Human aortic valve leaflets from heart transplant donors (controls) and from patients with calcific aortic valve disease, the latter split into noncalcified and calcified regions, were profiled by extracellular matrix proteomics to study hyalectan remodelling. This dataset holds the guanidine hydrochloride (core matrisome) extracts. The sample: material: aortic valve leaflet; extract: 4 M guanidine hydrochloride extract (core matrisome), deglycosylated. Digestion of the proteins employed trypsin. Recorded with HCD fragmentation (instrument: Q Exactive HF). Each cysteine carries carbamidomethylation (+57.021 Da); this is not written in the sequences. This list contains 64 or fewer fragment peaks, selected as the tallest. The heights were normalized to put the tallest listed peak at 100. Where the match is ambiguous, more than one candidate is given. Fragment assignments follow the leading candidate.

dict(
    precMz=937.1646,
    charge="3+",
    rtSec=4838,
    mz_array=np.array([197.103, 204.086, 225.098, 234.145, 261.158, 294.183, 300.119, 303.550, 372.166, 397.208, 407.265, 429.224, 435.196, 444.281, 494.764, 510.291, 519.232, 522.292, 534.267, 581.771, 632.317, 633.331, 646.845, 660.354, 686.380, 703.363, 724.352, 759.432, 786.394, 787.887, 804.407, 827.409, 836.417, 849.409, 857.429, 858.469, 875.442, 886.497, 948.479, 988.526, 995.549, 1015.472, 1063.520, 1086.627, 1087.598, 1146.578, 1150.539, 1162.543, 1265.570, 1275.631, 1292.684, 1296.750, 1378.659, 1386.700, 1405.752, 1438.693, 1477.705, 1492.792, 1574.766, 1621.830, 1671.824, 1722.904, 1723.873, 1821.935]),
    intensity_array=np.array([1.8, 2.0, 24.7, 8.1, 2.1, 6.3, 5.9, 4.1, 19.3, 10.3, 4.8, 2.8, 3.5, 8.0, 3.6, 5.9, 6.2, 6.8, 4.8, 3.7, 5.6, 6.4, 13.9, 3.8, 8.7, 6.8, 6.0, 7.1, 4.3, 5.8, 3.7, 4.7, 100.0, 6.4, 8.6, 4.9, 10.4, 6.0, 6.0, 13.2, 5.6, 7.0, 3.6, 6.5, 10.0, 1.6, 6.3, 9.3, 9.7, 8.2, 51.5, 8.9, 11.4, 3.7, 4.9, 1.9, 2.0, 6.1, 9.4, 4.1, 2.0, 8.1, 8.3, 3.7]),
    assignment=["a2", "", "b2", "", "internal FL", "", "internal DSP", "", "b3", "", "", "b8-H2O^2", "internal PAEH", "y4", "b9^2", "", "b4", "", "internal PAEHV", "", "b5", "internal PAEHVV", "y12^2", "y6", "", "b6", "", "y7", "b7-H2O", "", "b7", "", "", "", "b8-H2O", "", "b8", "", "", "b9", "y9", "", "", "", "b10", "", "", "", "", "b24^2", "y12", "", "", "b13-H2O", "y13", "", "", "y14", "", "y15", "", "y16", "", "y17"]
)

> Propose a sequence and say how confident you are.
SHFFLATALVTESIPAEHVVTDSPIK
Confidence in the match: high, 99%
Also possible: none found